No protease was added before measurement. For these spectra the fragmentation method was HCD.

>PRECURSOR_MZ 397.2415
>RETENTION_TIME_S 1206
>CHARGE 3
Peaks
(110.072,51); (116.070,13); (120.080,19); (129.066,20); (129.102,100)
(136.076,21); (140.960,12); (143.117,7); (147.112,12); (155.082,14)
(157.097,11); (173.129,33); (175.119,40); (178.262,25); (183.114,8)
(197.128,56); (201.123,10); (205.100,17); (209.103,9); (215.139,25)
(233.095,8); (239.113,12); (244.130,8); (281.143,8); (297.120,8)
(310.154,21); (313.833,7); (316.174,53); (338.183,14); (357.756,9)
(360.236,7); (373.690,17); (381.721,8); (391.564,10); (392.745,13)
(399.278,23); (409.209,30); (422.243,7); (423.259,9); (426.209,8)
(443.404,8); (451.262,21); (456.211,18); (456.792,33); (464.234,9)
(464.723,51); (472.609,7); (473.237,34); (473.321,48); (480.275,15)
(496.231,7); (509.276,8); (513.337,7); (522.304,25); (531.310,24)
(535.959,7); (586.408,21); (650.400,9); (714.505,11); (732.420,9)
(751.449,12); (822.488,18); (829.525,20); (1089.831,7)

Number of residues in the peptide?
10 residues in total.

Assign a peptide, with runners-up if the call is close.
1. KTMDKIIRGK	very high, 99%

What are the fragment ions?
129.102 [y1-H2O]; 147.112 [y1]; 357.756 [y6²⁺]; 360.236 [y3]; 391.564 [parent-NH3³⁺]; 473.321 [y4]; 522.304 [b9²⁺]; 531.310 [y9²⁺]; 586.408 [y5]; 714.505 [y6]; 829.525 [y7]

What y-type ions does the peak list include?
y1, y3, y4, y5, y6, y7 and y9.